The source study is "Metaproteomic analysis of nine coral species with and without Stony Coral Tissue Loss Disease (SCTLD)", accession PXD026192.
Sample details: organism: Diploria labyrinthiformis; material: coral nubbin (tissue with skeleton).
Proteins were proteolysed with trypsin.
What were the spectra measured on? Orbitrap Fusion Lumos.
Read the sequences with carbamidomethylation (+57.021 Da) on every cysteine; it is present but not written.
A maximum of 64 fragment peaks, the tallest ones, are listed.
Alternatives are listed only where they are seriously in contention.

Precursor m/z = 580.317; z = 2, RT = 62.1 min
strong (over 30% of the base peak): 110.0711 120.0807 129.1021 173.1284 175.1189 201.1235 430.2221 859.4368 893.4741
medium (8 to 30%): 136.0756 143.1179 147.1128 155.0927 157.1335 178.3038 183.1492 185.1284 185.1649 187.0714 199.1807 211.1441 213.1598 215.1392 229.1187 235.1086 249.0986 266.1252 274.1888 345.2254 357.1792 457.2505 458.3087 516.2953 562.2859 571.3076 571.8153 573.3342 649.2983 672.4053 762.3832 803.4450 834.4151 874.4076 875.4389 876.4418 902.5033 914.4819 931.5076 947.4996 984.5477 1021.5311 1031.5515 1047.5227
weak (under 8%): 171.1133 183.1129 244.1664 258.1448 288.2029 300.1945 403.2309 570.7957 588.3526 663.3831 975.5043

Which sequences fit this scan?
DLQMVN(deam)IGLR - 0.99

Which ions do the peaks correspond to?
  201.1235 a2
  175.1189 y1
  803.4450 y7
  458.3087 y4
  672.4053 y6
  931.5076 y8
  573.3342 y5
  229.1187 b2
  345.2254 y3
  357.1792 b3
  571.3076 p-H2O++
  914.4819 y8-NH3
  288.2029 y2

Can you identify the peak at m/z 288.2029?
The peak at m/z 288.2029 comes from y2, that is, the last 2 residues (LR), charge 1+.

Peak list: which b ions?
b2 and b3.

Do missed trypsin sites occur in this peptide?
Zero.

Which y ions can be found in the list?
y1, y2, y3, y4, y5, y6, y7 and y8.